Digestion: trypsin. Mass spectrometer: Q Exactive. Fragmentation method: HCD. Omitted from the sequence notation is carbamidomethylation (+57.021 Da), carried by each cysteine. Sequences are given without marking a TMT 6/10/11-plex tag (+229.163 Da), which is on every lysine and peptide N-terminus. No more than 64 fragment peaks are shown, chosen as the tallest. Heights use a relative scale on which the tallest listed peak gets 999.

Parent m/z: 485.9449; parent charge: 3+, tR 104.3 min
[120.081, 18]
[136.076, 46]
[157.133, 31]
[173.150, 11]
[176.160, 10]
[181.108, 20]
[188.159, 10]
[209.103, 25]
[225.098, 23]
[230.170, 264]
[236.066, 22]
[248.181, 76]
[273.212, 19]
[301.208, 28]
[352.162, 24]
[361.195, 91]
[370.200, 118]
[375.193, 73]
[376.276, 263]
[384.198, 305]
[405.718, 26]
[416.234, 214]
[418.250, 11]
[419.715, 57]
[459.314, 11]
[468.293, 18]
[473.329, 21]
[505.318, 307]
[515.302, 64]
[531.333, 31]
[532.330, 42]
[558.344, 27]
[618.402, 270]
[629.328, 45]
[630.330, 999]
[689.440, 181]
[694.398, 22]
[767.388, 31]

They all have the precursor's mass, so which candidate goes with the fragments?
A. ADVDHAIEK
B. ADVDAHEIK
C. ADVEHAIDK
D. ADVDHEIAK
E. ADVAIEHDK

Result: A, ADVDHAIEK. b and y ions matched to peaks: 11 for A, 7 for B, 4 for C, 8 for D and 4 for E.

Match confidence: high
Annotation:
181.108 → int(HA-CO)
209.103 → int(HA)
230.170 → tag ion
273.212 → a1
301.208 → b1
352.162 → int(VDH)
375.193 → b5-H2O^2+
376.276 → y1
384.198 → b5^2+
416.234 → b2
419.715 → b6^2+
505.318 → y2
515.302 → b3
618.402 → y3
630.330 → b4
689.440 → y4
767.388 → b5